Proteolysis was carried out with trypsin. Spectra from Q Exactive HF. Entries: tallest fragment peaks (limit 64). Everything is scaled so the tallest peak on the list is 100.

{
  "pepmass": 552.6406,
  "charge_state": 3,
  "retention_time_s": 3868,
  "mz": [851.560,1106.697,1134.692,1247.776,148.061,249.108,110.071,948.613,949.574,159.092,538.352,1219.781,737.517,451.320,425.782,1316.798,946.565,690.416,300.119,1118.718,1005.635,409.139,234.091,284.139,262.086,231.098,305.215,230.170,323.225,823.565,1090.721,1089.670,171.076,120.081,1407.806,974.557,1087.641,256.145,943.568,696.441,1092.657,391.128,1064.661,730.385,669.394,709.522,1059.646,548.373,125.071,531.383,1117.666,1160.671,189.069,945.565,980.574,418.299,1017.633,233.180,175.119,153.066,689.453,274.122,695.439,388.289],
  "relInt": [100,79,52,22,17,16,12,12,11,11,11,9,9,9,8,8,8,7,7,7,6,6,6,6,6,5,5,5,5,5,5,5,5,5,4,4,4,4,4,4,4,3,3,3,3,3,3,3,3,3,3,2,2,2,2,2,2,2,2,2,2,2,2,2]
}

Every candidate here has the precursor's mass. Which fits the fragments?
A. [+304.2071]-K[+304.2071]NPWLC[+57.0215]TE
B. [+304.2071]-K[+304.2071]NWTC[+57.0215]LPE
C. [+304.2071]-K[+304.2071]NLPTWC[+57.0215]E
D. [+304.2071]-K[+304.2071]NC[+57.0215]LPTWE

The answer is [+304.2071]-K[+304.2071]NPWLC[+57.0215]TE, option A.

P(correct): 0.99
Peak identities: 148.061: y_1, 159.092: immonium W, 231.098: y_2-18, 234.091: int. C[+57.0215]T-28, 249.108: y_2, 256.145: int. PW-28, 262.086: int. C[+57.0215]T, 274.122: int. LC[+57.0215], 284.139: int. PW, 305.215: intact tag, 391.128: y_3-18, 409.139: y_3, 709.522: a_1, 737.517: b_1, 823.565: a_2, 851.560: b_2, 948.613: b_3, 1106.697: a_4, 1117.666: b_4-17, 1134.692: b_4, 1219.781: a_5, 1247.776: b_5, 1407.806: b_6